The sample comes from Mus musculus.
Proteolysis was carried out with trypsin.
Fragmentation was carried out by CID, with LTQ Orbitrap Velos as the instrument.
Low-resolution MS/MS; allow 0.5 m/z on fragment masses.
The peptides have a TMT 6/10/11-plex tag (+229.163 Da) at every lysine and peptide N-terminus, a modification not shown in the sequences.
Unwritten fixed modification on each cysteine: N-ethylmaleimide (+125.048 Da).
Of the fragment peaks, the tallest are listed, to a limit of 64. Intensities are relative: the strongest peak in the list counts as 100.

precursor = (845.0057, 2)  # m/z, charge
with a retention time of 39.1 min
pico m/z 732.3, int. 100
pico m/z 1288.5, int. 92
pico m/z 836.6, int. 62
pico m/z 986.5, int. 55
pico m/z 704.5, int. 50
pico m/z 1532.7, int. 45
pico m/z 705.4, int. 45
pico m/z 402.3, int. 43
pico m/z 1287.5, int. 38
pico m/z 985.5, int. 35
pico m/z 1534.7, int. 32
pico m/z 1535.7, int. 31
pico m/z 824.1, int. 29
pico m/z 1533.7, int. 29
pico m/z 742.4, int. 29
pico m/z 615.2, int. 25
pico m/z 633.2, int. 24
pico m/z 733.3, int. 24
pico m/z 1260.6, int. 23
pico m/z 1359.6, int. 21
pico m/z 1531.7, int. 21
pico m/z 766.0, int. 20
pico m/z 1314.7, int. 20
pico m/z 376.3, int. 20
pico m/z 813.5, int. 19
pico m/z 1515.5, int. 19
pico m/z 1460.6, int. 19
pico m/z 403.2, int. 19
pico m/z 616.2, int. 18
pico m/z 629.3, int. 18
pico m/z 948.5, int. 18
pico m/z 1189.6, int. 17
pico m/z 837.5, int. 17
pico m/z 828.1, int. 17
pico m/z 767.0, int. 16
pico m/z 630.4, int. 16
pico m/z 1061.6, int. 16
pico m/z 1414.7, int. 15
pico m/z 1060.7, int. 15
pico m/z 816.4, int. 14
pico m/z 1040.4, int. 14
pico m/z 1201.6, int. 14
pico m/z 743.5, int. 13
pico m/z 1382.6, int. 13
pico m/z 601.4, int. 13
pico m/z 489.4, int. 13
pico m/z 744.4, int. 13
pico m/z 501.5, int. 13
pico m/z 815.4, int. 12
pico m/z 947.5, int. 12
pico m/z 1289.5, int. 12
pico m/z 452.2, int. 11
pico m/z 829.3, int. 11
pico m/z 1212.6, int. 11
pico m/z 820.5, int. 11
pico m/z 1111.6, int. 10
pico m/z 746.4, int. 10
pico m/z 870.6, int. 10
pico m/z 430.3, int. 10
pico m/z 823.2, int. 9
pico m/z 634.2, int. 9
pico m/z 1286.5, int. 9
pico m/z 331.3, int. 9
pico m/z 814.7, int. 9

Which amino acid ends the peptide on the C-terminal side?
K, lysine.

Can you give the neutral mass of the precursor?
With 1.00728 as the proton mass, (m/z − 1.00728) × 2 = 1687.997 Da.

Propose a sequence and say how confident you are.
SLAQLQDSQLK
Conf.: 99%

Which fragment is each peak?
{"376.3": "y1", "489.4": "y2", "704.5": "y4", "947.5": "y6", "1060.7": "y7", "430.3": "b2", "501.5": "b3", "629.3": "b4", "742.4": "b5", "870.6": "b6", "985.5": "b7", "402.3": "a2", "601.4": "a4", "743.5": "b5+i"}